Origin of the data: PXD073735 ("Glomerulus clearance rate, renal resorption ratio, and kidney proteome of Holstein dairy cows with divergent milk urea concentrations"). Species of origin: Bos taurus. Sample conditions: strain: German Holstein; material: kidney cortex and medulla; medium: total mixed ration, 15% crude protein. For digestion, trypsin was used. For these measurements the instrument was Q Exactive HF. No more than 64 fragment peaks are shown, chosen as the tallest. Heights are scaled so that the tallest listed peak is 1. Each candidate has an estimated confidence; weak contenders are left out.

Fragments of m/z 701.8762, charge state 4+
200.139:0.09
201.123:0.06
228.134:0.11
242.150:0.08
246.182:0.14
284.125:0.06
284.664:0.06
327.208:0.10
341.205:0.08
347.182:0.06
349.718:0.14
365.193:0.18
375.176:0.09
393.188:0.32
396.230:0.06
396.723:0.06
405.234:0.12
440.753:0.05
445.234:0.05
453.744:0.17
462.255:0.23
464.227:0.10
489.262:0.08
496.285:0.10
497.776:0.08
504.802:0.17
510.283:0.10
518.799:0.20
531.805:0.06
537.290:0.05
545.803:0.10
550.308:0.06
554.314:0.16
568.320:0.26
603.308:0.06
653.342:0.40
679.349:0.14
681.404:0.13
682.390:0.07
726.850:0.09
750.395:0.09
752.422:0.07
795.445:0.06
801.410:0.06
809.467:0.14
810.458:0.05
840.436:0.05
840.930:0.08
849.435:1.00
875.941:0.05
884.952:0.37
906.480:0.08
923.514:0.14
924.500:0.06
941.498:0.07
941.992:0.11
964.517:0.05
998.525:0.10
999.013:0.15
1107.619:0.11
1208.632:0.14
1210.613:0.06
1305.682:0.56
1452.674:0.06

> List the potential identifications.
1. RKPADLQNLAPGTHPPFITFNNEVK (99%)

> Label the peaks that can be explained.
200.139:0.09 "internal NL-CO"
201.123:0.06 "?"
228.134:0.11 "internal NL"
242.150:0.08 "internal LQ"
246.182:0.14 "y2"
284.125:0.06 "internal PAD"
284.664:0.06 "b5++"
327.208:0.10 "?"
341.205:0.08 "b6++"
347.182:0.06 "?"
349.718:0.14 "?"
365.193:0.18 "?"
375.176:0.09 "?"
393.188:0.32 "internal PGTH"
396.230:0.06 "b7-H2O++"
396.723:0.06 "b7-NH3++"
405.234:0.12 "b7++"
440.753:0.05 "?"
445.234:0.05 "?"
453.744:0.17 "b8-NH3++"
462.255:0.23 "b8++"
464.227:0.10 "?"
489.262:0.08 "y4"
496.285:0.10 "?"
497.776:0.08 "?"
504.802:0.17 "?"
510.283:0.10 "b9-NH3++"
518.799:0.20 "b9++"
531.805:0.06 "?"
537.290:0.05 "?"
545.803:0.10 "b10-NH3++"
550.308:0.06 "b5-H2O"
554.314:0.16 "b10++"
568.320:0.26 "b5"
603.308:0.06 "y5"
653.342:0.40 "y11++"
679.349:0.14 "?"
681.404:0.13 "b6"
682.390:0.07 "?"
726.850:0.09 "?"
750.395:0.09 "?"
752.422:0.07 "?"
795.445:0.06 "?"
801.410:0.06 "?"
809.467:0.14 "b7"
810.458:0.05 "?"
840.436:0.05 "y15-H2O++"
840.930:0.08 "y15-NH3++"
849.435:1.00 "y15++"
875.941:0.05 "y16-H2O++"
884.952:0.37 "y16++"
906.480:0.08 "b8-NH3"
923.514:0.14 "b8"
924.500:0.06 "?"
941.498:0.07 "y17++"
941.992:0.11 "y17++ isotope"
964.517:0.05 "y8"
998.525:0.10 "y18++"
999.013:0.15 "?"
1107.619:0.11 "b10"
1208.632:0.14 "y10"
1210.613:0.06 "?"
1305.682:0.56 "y11"
1452.674:0.06 "?"

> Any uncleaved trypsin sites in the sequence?
The sequence shows 1: after R1.

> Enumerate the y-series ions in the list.
y2, y4, y5, y8, y10, y11, y15, y16, y17 and y18.

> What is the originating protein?
Chloride intracellular channel protein 4 (CLIC4, Q9XSA7), residues 61 to 85.